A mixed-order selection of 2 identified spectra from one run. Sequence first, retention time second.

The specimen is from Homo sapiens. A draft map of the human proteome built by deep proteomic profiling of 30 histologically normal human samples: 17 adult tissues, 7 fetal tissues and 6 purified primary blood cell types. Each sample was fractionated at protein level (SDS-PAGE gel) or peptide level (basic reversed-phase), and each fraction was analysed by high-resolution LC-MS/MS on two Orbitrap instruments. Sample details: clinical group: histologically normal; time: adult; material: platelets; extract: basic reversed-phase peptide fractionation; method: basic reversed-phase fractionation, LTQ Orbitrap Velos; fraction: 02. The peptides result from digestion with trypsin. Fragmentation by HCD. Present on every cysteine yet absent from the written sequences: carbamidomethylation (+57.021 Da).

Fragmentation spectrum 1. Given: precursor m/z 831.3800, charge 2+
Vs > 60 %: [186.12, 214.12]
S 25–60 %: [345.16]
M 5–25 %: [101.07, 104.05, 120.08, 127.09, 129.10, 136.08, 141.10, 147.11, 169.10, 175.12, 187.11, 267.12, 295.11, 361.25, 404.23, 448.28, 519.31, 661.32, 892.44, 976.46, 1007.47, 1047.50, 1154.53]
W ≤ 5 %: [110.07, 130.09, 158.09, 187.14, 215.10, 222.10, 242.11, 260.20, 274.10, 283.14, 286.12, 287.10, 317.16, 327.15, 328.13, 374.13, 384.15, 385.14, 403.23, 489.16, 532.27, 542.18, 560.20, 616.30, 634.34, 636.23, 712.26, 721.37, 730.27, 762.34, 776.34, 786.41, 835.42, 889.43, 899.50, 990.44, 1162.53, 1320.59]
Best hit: NVMYFN(deam)GNSDASTIK
Posterior probability: 99%
Alternative assignments: none found
Peaks accounted for:
* 104.05 = imm. M
* 120.08 = imm. F
* 129.10 = y1-18
* 130.09 = y1-17
* 136.08 = imm. Y
* 147.11 = y1
* 186.12 = a2
* 214.12 = b2
* 260.20 = y2
* 267.12 = int. MY-28
* 274.10 = int. SDA
* 287.10 = int. N(deam)GN
* 295.11 = int. MY
* 317.16 = a3
* 327.15 = b3-18
* 328.13 = b3-17
* 345.16 = b3
* 361.25 = y3
* 374.13 = int. N(deam)GNS
* 448.28 = y4
* 519.31 = y5
* 634.34 = y6
* 721.37 = y7
* 835.42 = y8
* 892.44 = y9
* 990.44 = y10-17
* 1007.47 = y10
* 1154.53 = y11
RT: 35.1 min

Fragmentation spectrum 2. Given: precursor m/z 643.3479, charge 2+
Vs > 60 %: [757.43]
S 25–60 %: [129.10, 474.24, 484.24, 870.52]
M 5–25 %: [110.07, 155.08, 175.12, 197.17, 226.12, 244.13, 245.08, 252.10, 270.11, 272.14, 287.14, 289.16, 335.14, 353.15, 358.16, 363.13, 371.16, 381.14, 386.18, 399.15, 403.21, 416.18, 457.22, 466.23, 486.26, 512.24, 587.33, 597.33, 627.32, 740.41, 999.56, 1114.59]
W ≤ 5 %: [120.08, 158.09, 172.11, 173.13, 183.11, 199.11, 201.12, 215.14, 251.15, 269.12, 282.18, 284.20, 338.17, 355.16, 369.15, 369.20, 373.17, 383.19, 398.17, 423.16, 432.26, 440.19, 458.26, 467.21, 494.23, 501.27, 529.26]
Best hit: (carb)-KDEILGIANNR
Posterior probability: 99%
Alternative assignments: none found
Peaks accounted for:
* 158.09 = y1-17
* 172.11 = b1
* 175.12 = y1
* 245.08 = int. DE
* 269.12 = b2-18
* 270.11 = b2-17
* 272.14 = y2-17
* 284.20 = int. ILG
* 287.14 = b2
* 289.16 = y2
* 358.16 = int. DEI
* 386.18 = y3-17
* 398.17 = b3-18
* 399.15 = b3-17
* 403.21 = y3
* 416.18 = b3
* 457.22 = y4-17
* 474.24 = y4
* 501.27 = a4
* 512.24 = b4-17
* 529.26 = b4
* 587.33 = y5
* 627.32 = y6-17
* 740.41 = y7-17
* 757.43 = y7
* 870.52 = y8
* 999.56 = y9
* 1114.59 = y10
RT: 33.0 min